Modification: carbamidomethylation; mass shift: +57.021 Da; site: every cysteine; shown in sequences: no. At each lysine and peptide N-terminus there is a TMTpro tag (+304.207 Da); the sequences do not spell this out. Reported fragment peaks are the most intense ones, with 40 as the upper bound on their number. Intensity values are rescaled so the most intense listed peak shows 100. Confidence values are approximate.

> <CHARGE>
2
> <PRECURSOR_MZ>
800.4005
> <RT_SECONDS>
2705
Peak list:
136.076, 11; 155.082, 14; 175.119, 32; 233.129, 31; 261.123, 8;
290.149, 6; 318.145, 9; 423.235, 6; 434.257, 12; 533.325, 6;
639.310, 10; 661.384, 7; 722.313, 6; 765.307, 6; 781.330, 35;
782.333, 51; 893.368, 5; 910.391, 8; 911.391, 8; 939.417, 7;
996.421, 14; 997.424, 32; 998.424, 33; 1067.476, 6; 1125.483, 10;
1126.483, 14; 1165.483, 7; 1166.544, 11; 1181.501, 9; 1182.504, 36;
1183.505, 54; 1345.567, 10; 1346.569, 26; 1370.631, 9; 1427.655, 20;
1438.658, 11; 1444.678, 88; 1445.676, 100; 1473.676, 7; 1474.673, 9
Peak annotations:
175.119,y1 +R
423.235,y3 +TF
639.310,y5 +SE
939.417,y8 +GNE
1067.476,y9 +Q
1166.544,y10 +V
434.257,b1 +E
533.325,b2 +V
661.384,b3 +Q
Putative IDs:
1. EVQGNESETFR: fairly high, 90%
Modifications: only the fixed ones | Error: +0.2 ppm | Bond coverage: 6 of 10 | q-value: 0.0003 | Protein: Villin-1 (Vil1, Q62468) | Position in protein: 98-108 | Protein's organism: Mus musculus | Measured neutral mass: 1598.786 Da

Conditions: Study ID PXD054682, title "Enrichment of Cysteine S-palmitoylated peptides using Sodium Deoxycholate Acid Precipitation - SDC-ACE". The study's record names Acyrthosiphon pisum and Mus musculus. Sample conditions: material: tissue membrane protein fraction (pooled TMT mix of six tissues); tmt channels: kidney, heart, brain, liver, brown adipose tissue, white adipose tissue (2 replicates each), tissue mixture; extract: SDC-ACE enriched de-palmitoylated peptides; method: TMTpro labelling, high pH RP fractionation, Orbitrap Exploris 480, HCD; fraction: high pH fraction 05. Peptides were generated by digestion with trypsin. Tandem mass spectra were obtained by HCD.